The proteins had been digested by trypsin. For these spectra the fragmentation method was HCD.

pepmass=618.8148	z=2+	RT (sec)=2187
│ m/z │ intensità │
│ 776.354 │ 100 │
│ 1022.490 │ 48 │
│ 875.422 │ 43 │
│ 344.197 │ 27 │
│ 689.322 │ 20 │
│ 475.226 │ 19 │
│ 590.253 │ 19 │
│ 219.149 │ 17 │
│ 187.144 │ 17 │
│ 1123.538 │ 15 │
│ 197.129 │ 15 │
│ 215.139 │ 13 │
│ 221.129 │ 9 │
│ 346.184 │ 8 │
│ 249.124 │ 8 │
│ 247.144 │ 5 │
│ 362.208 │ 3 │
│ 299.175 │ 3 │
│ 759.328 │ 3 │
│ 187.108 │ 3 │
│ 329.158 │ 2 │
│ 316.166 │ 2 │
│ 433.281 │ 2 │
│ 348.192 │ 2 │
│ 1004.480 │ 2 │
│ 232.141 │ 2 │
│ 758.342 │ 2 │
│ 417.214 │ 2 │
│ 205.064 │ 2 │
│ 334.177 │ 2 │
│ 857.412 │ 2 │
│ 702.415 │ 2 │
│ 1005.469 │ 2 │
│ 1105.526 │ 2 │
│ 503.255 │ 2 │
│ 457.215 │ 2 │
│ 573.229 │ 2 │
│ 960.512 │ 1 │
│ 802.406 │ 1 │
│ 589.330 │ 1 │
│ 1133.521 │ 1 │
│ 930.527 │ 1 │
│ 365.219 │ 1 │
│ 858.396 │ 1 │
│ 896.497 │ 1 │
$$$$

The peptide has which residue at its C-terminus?
R (arginine).

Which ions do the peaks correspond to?
232.14: y2 +GR; 346.18: y3 +N; 475.23: y4 +E; 590.25: y5 +D; 689.32: y6 +V; 776.35: y7 +S; 875.42: y8 +V; 1022.49: y9 +F; 1123.54: y10 +T; 215.14: b2 +IT; 362.21: b3 +F; 329.16: y3-NH3; 457.22: y4-H2O; 573.23: y5-NH3; 758.34: y7-H2O; 759.33: y7-NH3; 857.41: y8-H2O; 858.40: y8-NH3; 1004.48: y9-H2O; 1105.53: y10-H2O; 197.13: b2-H2O; 344.20: b3-H2O; 187.14: a2; 187.11: VS internal; 219.15: FV-CO internal; 221.13: TF-CO internal; 247.14: FV internal; 249.12: TF internal; 316.17: FVS-H2O internal; 334.18: FVS internal; 348.19: TFV internal

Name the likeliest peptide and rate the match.
ITFVSVDENGR, probability 99%

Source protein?
Cytosolic long-chain acyl-CoA thioester hydrolase family protein (CT0744, Q8KEE5), residues 102 to 112.

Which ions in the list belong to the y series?
y2, y3, y4, y5, y6, y7, y8, y9 and y10.

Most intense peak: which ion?
The ion y7 accounts for m/z 776.354: the last 7 residues (SVDENGR), charge 1+.